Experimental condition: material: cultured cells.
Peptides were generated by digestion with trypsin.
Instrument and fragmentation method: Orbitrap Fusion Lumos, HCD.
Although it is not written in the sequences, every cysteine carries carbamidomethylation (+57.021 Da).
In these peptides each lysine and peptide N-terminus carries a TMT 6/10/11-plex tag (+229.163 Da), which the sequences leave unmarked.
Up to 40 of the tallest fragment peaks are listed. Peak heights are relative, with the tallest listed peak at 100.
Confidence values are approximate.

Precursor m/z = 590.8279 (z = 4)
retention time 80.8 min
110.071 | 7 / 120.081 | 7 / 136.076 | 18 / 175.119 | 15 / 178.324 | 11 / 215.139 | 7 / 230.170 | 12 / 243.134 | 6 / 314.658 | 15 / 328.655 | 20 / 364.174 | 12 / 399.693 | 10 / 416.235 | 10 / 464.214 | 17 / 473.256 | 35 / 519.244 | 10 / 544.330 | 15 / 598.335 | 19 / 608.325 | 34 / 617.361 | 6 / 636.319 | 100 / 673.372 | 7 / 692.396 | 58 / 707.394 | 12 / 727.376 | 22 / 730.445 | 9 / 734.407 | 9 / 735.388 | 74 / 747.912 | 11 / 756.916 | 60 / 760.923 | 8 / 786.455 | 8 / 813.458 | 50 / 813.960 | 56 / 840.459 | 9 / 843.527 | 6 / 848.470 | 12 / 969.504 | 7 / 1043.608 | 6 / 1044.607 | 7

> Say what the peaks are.
y1 +R	175.119
y4 +FYL	598.335
y5 +E	727.376
y6 +L	840.459
y7 +E	969.504
y9++ +GK	692.396
y10++ +E	756.916
y11++ +L	813.458
b2 +AD	416.235
b3 +G	473.256
b4 +Y	636.319
b5 +V	735.388
b6 +L	848.470
b10++	760.923
y10-H2O++	747.912
a4	608.325
a5	707.394
internal LE-CO	215.139
internal LE	243.134
internal ELEF	519.244
internal EGK	544.330
internal EGKE	673.372
F immonium	120.081
Y immonium	136.076
intact tag	230.170
y11++ iso1	813.960

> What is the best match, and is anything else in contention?
ADGYVLEGKELEFYLR - 0.99